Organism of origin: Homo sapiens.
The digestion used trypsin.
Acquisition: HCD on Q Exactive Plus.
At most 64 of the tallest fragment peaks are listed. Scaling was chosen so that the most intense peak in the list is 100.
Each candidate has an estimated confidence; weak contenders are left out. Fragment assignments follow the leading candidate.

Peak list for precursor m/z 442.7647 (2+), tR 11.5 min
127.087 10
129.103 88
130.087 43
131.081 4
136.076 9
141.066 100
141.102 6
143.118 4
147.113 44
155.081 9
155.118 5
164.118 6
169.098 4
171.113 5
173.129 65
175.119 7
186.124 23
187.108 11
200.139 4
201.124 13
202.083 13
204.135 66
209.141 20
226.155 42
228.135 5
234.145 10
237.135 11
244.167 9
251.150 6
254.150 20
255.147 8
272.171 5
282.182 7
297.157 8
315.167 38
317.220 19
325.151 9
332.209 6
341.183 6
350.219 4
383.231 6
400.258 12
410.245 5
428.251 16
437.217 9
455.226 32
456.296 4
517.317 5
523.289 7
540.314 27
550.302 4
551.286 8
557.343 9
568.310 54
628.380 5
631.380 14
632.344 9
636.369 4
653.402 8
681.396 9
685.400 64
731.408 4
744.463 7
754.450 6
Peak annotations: y1 +K = 147.11; y3 +GI = 317.22; y6 +SNL = 631.38; y7 +L = 744.46; b2 +(+26)-GG = 141.07; b3 +L = 254.15; b4 +S = 341.18; b5 +N = 455.23; b6 +L = 568.31; y1-H2O = 129.10; y1-NH3 = 130.09; b5-H2O = 437.22; b6-H2O = 550.30; b6-NH3 = 551.29; a3 = 226.16; a6 = 540.31; int. LSN-H2O = 297.16; int. LSN = 315.17; int. LSNL = 428.25
Suggested sequence: (+26)-GGLSNLGIK
Confidence: 55%
Other candidates: (+26)-GGLSNLIGK - 35%
These differ by one swap of neighbours.